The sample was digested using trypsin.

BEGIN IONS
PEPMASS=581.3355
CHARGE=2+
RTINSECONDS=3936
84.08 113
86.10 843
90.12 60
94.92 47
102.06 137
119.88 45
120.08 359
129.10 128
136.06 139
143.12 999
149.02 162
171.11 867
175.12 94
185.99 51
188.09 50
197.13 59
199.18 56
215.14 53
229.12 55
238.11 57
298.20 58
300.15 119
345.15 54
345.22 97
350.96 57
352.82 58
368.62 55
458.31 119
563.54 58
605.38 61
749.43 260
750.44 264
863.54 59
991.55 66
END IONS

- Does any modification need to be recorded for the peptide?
  No modifications to list.

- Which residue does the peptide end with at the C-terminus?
  It is arginine (R).

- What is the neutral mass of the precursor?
  Result 1160.656 Da; calc: (m/z − 1.00728) × 2.

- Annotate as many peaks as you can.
  y1 175.12; y3 345.22; y4 458.31; y5 605.38; y7 749.43; y9 991.55; b2 171.11; b3 300.15; a2 143.12; VE internal 229.12; imm(L/I) 86.10; imm(E) 102.06; imm(F) 120.08

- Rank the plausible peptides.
  AVEIGSFLLGR
Certainty: 99%